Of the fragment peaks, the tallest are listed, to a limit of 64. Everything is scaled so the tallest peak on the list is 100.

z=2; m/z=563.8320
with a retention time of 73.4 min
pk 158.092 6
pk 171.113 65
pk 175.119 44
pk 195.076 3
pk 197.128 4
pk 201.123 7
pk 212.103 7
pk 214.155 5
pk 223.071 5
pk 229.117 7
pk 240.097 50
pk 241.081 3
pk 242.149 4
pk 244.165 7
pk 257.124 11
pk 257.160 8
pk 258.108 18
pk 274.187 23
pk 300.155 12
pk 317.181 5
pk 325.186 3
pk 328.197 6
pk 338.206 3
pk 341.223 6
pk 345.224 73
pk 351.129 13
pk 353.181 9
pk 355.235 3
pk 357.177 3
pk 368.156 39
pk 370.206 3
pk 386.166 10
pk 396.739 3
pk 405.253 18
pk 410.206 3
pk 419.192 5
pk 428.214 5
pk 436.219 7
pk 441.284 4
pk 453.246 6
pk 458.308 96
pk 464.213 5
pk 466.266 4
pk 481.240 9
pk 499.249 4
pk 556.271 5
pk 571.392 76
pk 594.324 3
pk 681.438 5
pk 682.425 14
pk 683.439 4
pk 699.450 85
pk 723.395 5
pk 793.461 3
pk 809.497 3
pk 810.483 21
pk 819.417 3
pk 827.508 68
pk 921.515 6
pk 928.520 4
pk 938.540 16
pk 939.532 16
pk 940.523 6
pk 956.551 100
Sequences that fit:
  AVEQQILAVR (99%)
Mods: none | Elemental formula: C49H87N15O15 | Calculated mass: 1125.6506 Da | Error: -1.0 ppm | Intensity explained: 85% | Bond coverage: 8 of 9 | Protein match: DUF4139 domain-containing protein (SPO3713, Q5LM51) | Residues: 124-133 | Precursor neutral mass: 1125.649 Da
Fragment annotation: y(8)+ (956.551), y(4)+ (458.308), y(6)+ (699.450), y(5)+ (571.392), y(3)+ (345.224), y(7)+ (827.508), b(2)+ (171.113), internal EQ-H2O (240.097), y(1)+ (175.119), internal EQQ-H2O (368.156), y(2)+ (274.187), y(7)-NH3+ (810.483), internal EQ (258.108), y(8)-H2O+ (938.540), y(8)-NH3+ (939.532), y(6)-NH3+ (682.425), b(3)+ (300.155), internal QQ (257.124), internal EQQ (386.166), y(2)-NH3+ (257.160), internal VE (229.117), internal VE-CO (201.123), y(3)-NH3+ (328.197), y(1)-NH3+ (158.092), b(4)+ (428.214), internal QI-CO (214.155), b(5)+ (556.271), internal EQQI (499.249), internal QI (242.149), y(4)-NH3+ (441.284), b(4)-H2O+ (410.206), internal VEQ (357.177), internal QQI (370.206), internal QIL (355.235)

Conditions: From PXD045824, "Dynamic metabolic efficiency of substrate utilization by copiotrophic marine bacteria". The study's record names Alteromonas macleodii and Ruegeria pomeroyi DSS-3. Conditions of this sample: strain: DSS-3; material: cells; medium: acetate. Proteins were subjected to digestion with trypsin. Instrument | Orbitrap Fusion.